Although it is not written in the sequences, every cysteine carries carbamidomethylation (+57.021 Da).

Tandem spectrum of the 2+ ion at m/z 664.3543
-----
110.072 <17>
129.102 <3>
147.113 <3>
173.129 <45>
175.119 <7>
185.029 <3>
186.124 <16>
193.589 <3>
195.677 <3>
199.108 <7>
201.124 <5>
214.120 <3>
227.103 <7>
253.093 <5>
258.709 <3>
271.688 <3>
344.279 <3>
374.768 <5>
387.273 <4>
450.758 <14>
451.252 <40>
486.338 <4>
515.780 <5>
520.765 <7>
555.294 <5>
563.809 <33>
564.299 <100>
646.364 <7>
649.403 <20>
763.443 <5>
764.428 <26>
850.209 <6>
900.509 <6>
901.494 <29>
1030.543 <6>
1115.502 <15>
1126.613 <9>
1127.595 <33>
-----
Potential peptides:
1. SLPEHN(+0.98)YVVLR [very high]
Organism: Homo sapiens
Residues the ladder does not order: S1-L2
Peak identities: 564.299: y9^2, 173.129: a2, 451.252: y7^2, 1127.595: y9, 901.494: y7, 764.428: y6, 649.403: y5, 110.072: imm. H, 520.765: b9^2, 199.108: int PE-28, 175.119: y1, 227.103: int PE, 1030.543: y8, 555.294: y9-18^2, 515.780: y8^2, 201.124: b2, 253.093: int HN(+0.98), 486.338: y4, 387.273: y3

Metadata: Material from Homo sapiens was analysed. Proteolysis: trypsin. How were the ions fragmented? By HCD.